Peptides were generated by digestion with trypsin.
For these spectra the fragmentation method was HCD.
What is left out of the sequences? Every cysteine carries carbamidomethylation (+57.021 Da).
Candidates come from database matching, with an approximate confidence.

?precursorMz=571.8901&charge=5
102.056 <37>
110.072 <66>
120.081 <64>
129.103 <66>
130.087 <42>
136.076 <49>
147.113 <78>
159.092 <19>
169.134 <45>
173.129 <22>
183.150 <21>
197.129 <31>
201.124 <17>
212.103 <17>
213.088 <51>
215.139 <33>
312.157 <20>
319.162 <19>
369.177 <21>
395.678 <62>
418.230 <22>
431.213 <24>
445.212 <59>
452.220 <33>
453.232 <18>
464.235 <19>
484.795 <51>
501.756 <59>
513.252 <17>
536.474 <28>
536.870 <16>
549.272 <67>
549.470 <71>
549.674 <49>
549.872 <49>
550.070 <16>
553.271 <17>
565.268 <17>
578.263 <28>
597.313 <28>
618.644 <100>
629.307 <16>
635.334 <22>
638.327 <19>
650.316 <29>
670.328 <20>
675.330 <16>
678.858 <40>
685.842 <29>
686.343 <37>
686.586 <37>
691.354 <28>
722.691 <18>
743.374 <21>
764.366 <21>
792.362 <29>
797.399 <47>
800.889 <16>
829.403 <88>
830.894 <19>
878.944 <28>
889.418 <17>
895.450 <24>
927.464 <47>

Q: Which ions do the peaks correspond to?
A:
102.056 imm. E
110.072 imm. H
129.103 y1-H2O
130.087 y1-NH3
147.113 y1
183.150 a2
312.157 int PDV
319.162 y3
369.177 int PVGD
418.230 y4
452.220 b8(2+)
501.756 b9(2+)
549.272 y25(5+)
549.470 y25(5+) M+1
549.674 y25(5+) M+2
549.872 y25(5+) M+3
553.271 y15(3+)
565.268 y5
618.644 y17(3+)
638.327 y6-CH4SO
678.858 y12(2+)
685.842 b13(2+)
686.343 b13(2+) M+1
691.354 b6
743.374 y13(2+)
797.399 y7-H2O
800.889 y14(2+)
829.403 y15(2+)
878.944 y16(2+)
927.464 y17(2+)

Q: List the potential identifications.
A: LPNQTHPDVPVGDESQARVLHM[+15.9949]VGDK
Confidence: 0.99